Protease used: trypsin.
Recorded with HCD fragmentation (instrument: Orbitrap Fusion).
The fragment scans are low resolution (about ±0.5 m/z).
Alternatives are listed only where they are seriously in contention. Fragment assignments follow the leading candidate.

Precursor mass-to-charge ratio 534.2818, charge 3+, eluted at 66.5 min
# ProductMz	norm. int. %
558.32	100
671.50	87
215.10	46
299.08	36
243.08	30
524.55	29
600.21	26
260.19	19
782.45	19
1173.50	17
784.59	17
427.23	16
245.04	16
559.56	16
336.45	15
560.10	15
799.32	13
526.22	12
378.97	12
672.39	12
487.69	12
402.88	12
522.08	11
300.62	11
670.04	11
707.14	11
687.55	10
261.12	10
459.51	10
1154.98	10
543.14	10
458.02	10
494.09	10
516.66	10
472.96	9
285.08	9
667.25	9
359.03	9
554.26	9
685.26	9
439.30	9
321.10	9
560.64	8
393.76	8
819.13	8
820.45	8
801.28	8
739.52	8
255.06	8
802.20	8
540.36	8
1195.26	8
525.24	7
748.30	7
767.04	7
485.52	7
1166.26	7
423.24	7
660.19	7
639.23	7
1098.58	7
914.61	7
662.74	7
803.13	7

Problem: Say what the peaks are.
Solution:
a2+: 215.10
b2+: 243.08
y2+: 260.19
y8++: 458.02
b9++: 522.08
y5-H2O+: 540.36
y5+: 558.32
b5+: 600.21
y6+ or b12++: 671.50
y7-NH3+: 782.45
y7+: 799.32
y8+: 914.61
y10-NH3+: 1098.58

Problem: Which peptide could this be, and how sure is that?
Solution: LEWGNSDQLGQILK [99%]

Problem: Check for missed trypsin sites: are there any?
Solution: No, none.

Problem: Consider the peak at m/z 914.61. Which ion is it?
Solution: Ion: y8+. m/z: 914.61. Corresponds to the last 8 residues (DQLGQILK), charge 1+.

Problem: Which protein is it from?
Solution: Methyltransferase family protein (At2g26810, F4IVK3), residues 144 to 157; the same sequence is also encoded elsewhere (other genes: 4).

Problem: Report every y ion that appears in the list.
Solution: y2, y5, y7 and y8.